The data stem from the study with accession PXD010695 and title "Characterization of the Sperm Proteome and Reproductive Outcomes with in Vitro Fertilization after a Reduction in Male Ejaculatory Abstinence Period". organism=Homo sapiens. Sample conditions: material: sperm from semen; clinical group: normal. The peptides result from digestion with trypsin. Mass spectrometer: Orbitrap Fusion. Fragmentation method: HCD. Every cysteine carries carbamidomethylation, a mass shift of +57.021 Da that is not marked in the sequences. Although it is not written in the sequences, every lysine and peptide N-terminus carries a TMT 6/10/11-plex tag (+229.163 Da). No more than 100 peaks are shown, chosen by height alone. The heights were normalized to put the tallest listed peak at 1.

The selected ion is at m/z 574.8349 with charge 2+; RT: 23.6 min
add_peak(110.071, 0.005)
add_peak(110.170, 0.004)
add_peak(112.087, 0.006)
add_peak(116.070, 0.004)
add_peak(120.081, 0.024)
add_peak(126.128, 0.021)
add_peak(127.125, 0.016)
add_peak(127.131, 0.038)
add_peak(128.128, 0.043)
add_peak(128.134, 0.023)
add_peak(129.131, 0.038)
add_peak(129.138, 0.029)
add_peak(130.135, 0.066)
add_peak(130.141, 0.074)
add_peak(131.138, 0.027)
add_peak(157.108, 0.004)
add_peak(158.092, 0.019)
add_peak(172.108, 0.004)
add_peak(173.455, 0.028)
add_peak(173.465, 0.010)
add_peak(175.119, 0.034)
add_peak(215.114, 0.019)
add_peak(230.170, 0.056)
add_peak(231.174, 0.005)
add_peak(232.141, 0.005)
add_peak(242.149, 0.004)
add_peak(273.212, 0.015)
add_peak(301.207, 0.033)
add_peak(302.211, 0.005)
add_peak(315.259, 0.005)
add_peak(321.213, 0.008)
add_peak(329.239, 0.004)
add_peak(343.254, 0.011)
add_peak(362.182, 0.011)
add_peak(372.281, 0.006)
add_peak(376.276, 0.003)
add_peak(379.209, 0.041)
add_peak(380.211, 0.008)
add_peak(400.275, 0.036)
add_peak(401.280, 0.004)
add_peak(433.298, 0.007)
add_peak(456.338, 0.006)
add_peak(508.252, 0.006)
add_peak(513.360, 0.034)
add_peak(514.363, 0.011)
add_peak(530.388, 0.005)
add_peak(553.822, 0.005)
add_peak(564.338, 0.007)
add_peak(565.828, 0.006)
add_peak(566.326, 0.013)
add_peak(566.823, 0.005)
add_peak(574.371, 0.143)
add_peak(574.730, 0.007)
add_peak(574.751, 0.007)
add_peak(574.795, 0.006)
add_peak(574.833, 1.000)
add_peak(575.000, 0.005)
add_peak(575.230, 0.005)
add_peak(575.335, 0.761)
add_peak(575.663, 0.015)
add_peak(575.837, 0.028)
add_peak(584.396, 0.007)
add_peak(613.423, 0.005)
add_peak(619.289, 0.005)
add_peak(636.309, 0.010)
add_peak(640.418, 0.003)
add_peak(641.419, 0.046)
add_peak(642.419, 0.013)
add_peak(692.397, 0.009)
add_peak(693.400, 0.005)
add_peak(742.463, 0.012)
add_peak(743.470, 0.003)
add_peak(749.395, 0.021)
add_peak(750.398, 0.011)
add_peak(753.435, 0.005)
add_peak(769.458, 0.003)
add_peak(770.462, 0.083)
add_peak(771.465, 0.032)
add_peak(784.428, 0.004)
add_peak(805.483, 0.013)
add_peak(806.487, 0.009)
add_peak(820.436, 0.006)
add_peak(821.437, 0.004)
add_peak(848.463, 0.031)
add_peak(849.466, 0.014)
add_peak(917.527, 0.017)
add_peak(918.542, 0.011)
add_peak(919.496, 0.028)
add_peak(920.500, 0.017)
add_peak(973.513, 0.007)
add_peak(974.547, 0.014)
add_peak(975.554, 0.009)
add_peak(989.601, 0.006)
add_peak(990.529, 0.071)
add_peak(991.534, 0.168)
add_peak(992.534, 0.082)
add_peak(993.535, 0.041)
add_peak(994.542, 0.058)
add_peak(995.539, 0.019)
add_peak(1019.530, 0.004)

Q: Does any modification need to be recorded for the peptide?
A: No, nothing to report.

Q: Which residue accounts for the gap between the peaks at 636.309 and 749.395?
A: gap=113.086; residue=leucine or isoleucine (L/I); residue mass=113.084

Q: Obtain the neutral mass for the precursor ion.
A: Evaluating 2 × (m/z − 1.00728) gives 1147.655 Da.

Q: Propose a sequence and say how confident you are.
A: AVLQEFGR [0.99]

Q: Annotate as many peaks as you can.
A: y1 at 175.119; y2 at 232.141; y3 at 379.209; y4 at 508.252; y5 at 636.309; y6 at 749.395; y7 at 848.463; b1 at 301.207; b2 at 400.275; b3 at 513.360; b4 at 641.419; b5 at 770.462; b6 at 917.527; b7 at 974.547; y1-H2O at 157.108; y1-NH3 at 158.092; y2-NH3 at 215.114; y3-NH3 at 362.182; y5-NH3 at 619.289; b5-NH3 at 753.435; a1 at 273.212; a2 at 372.281; a4 at 613.423; a5 at 742.463; precursor-H2O^2 at 565.828; precursor-NH3^2 at 566.326; precursor^2 at 574.833; internal LQ at 242.149; immonium R-NH3 at 112.087; immonium F at 120.081; tag ion at 230.170; tag reporter at 126.128; tag reporter at 127.125; tag reporter at 127.131; tag reporter at 128.128; tag reporter at 128.134; tag reporter at 129.131; tag reporter at 129.138; tag reporter at 130.135; tag reporter at 130.141; tag reporter at 131.138; tag ion iso1 at 231.174; b1 iso1 at 302.211; y3 iso1 at 380.211; b2 iso1 at 401.280; b3 iso1 at 514.363; precursor-NH3^2 iso1 at 566.823; precursor^2 iso1 at 575.335; precursor^2 iso2 at 575.837; b4 iso1 at 642.419; a5 iso1 at 743.470; y6 iso1 at 750.398; b5 iso1 at 771.465; y7 iso1 at 849.466; b7 iso1 at 975.554